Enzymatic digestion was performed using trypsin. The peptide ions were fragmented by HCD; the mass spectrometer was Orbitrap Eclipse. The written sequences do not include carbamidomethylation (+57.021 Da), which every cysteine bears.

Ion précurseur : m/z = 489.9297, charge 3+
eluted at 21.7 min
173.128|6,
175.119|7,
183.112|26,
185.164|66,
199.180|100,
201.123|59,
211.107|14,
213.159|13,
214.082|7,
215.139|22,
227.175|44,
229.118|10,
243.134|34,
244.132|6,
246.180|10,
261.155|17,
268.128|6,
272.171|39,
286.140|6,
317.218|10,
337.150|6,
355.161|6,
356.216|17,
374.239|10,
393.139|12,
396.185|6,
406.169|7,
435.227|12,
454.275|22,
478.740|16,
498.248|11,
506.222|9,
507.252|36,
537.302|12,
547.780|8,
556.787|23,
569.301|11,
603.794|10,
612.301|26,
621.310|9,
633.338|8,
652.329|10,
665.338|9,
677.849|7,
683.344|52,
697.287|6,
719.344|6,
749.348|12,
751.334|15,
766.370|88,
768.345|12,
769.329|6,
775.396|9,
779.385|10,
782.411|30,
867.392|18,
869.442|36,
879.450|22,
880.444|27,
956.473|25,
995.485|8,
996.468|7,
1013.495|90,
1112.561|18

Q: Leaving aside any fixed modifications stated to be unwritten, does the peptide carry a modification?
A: No modification to report.

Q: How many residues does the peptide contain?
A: 14 amino acid residues.

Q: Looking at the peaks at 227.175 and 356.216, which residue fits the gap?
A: The difference is 129.041, which corresponds to glutamate (E), residue mass 129.043.

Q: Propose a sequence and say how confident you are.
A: ILEVGSSVNDHAVK, confident, 99%

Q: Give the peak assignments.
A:
- a2, 199.18
- int EV-CO, 201.12
- int EV-H2O, 211.11
- int LE-CO, 215.14
- b2, 227.18
- int EV, 229.12
- int LE, 243.13
- y2, 246.18
- int EVG-H2O, 268.13
- int EVG, 286.14
- y3, 317.22
- b3, 356.22
- y8++, 435.23
- y4, 454.28
- y9++, 478.74
- y10-H2O++, 498.25
- y10++, 507.25
- y11-H2O++, 547.78
- y11++, 556.79
- y5, 569.30
- y12-H2O++, 612.30
- y12++, 621.31
- b13-H2O++, 652.33
- y6-H2O, 665.34
- y13++, 677.85
- y6, 683.34
- y7, 782.41
- y8, 869.44
- y9, 956.47
- y10-H2O, 995.49
- y10-NH3, 996.47
- y10, 1013.50
- y11, 1112.56

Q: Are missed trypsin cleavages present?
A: No.